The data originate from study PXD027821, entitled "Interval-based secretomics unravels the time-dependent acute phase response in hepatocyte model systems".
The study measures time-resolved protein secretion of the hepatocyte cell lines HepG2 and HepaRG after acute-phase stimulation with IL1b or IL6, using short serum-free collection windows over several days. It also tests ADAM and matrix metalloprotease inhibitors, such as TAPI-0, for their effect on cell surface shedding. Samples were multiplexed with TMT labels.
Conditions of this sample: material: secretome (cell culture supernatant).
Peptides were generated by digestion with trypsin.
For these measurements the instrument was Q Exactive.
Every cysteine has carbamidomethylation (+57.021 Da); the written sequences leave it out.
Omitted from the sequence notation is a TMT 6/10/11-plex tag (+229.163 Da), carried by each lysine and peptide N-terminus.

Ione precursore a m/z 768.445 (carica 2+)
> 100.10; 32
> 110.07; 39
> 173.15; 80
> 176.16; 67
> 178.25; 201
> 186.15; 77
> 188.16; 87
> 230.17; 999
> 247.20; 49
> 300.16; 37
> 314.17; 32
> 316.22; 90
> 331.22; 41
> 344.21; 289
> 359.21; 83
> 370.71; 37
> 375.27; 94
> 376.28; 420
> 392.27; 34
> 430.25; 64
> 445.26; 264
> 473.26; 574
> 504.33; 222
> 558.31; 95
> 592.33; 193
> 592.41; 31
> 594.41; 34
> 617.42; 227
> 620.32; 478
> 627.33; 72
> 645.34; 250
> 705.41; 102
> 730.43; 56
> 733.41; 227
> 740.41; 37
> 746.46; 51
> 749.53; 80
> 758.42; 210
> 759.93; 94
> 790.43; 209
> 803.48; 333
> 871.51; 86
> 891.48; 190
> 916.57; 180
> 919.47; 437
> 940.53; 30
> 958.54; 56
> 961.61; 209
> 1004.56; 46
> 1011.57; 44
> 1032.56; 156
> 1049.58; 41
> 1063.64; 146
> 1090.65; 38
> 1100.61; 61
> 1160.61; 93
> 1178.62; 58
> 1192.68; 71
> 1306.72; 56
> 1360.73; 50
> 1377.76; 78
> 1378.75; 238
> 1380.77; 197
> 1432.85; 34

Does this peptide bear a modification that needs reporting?
No.

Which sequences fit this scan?
NEFLGELQK
Certainty: secure, 99%

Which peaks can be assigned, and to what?
| m/z | ion |
|---|---|
| 230.17 | intact tag |
| 300.16 | int. LGE |
| 316.22 | a1 |
| 344.21 | b1 |
| 376.28 | y1 |
| 445.26 | a2 |
| 473.26 | b2 |
| 504.33 | y2 |
| 592.33 | a3 |
| 617.42 | y3 |
| 620.32 | b3 |
| 705.41 | a4 |
| 733.41 | b4 |
| 746.46 | y4 |
| 759.93 | parent-NH3++ |
| 790.43 | b5 |
| 803.48 | y5 |
| 891.48 | a6 |
| 916.57 | y6 |
| 919.47 | b6 |
| 1004.56 | a7 |
| 1032.56 | b7 |
| 1063.64 | y7 |
| 1160.61 | b8 |
| 1192.68 | y8 |

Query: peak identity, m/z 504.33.
What appears at m/z 504.33 is y2, namely the last 2 residues (QK), charge 1+.

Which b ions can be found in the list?
b1, b2, b3, b4, b5, b6, b7 and b8.